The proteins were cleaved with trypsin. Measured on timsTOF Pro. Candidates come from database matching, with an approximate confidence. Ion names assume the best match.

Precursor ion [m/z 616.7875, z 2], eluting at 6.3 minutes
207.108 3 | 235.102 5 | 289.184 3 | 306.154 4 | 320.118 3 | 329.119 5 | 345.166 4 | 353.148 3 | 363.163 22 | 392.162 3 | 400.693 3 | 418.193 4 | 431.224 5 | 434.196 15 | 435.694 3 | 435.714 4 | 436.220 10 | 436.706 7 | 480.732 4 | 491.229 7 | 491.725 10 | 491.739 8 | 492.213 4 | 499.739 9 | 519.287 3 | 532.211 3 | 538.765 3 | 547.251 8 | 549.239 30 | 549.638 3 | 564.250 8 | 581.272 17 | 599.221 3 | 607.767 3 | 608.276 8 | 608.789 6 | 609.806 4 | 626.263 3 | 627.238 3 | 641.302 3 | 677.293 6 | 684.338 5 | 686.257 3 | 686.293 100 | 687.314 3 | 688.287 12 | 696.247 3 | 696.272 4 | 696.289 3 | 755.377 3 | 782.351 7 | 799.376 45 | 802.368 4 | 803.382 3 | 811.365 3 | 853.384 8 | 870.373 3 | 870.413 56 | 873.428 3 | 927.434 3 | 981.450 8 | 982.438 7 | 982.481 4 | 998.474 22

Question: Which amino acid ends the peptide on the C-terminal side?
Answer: R (arginine).

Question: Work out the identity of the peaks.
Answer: 306.15 y2, 549.24 y4, 686.29 y5, 799.38 y6, 870.41 y7, 435.71 y7++, 998.47 y8, 499.74 y8++, 581.27 y9++, 235.10 b2, 363.16 b3, 434.20 b4, 684.34 b6, 927.43 b8, 532.21 y4-NH3, 782.35 y6-NH3, 853.38 y7-NH3, 981.45 y8-NH3, 491.23 y8-NH3++, 207.11 a2, 608.28 parent-NH3++

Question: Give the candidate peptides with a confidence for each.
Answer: AYQAIHNEMR (prob. 99%)